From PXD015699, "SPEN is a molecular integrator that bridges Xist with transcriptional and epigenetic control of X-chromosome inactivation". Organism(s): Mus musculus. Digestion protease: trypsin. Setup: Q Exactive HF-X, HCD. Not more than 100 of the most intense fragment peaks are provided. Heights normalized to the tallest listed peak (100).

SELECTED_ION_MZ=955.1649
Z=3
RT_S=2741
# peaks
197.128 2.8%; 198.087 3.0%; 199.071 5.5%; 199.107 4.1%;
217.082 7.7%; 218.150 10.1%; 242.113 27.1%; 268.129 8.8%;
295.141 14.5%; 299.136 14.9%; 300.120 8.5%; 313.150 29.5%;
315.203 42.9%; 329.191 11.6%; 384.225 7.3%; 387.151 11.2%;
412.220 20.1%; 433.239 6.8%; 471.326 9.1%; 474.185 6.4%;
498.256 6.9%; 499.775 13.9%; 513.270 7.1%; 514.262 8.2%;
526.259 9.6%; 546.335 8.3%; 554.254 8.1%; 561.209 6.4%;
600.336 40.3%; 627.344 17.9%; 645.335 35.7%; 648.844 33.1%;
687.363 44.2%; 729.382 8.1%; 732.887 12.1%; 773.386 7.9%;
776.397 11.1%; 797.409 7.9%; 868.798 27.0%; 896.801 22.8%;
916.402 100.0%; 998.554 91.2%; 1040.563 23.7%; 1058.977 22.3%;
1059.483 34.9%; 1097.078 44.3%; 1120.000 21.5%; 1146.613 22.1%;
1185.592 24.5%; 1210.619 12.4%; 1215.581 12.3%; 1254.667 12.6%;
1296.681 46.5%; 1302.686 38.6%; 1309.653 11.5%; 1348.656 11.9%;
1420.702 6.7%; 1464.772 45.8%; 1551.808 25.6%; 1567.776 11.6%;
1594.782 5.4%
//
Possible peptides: {"ASTPSQVNGITGAKSPAPSNPTLSPSTPAK": "good"}
Mods: none; Explained intensity: 56%; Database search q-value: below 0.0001; Stretches of unproven order: A1-T3, P4-Q6, N8-K14, P16-A17, P18-N20, P21-L23, P25-T27, A29-K30
Peaks accounted for: 218.150 y2, 315.203 y3, 600.336 y6, 687.363 y7, 998.554 y10, 499.775 y10^2, 1296.681 y13, 648.844 y13^2, 1464.772 y15, 732.887 y15^2, 1551.808 y16, 776.397 y16^2, 1097.078 y23^2, 1146.613 y24^2, 1302.686 y27^2, 868.798 y27^3, 242.113 b3-H2O, 554.254 b6-H2O, 199.107 int. TP, 295.141 int. PSQ-H2O, 299.136 int. PSN, 313.150 int. PSQ, 384.225 int. VNGI, 412.220 int. PSQV, 526.259 int. PSQVN